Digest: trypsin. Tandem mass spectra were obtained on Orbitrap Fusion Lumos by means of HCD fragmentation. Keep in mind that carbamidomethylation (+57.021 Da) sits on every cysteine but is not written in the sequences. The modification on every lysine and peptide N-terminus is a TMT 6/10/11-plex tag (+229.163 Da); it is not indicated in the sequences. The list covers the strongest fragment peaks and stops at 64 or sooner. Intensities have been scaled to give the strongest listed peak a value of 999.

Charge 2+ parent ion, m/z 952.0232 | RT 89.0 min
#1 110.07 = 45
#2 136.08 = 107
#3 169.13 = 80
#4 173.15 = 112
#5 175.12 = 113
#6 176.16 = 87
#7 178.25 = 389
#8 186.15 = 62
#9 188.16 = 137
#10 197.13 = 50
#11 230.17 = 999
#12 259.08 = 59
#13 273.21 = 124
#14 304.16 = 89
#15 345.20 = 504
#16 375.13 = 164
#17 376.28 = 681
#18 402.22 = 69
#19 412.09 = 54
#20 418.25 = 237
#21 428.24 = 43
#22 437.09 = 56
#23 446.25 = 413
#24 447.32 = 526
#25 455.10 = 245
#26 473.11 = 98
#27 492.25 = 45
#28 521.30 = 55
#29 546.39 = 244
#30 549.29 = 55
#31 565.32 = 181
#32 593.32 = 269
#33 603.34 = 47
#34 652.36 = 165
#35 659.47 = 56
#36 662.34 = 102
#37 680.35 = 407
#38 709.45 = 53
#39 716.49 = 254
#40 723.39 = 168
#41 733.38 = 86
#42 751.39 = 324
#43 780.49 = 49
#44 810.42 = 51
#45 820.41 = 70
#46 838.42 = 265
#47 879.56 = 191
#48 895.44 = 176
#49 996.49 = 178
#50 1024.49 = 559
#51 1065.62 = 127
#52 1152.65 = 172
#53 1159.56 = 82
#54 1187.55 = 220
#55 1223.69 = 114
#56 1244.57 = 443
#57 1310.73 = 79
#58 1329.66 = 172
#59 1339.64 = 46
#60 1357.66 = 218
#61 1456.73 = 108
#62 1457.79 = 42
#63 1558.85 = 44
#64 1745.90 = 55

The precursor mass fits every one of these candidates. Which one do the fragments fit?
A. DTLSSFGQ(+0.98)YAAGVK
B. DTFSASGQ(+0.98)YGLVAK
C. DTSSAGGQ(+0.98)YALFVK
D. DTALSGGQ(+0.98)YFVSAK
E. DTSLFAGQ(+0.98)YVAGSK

(B)
The matched b and y ions number 5 for A, 24 for B, 5 for C, 8 for D and 5 for E.

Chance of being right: 99%
Fragment annotation: Imm-Y at 136.08; intact tag at 230.17; b1 at 345.20; y1 at 376.28; a2 at 418.25; b2-H2O at 428.24; b2 at 446.25; y2 at 447.32; y3 at 546.39; a3 at 565.32; b3 at 593.32; y10-H2O++ at 603.34; a4 at 652.36; y4 at 659.47; b4-H2O at 662.34; b4 at 680.35; y5 at 716.49; a5 at 723.39; b5-H2O at 733.38; b5 at 751.39; a6 at 810.42; b6-H2O at 820.41; b6 at 838.42; y6 at 879.56; b7 at 895.44; a8 at 996.49; b8 at 1024.49; y8 at 1065.62; y9 at 1152.65; a9 at 1159.56; b9 at 1187.55; y10 at 1223.69; b10 at 1244.57; y11 at 1310.73; a11 at 1329.66; b11-H2O at 1339.64; b11 at 1357.66; b12 at 1456.73; y12 at 1457.79; y13 at 1558.85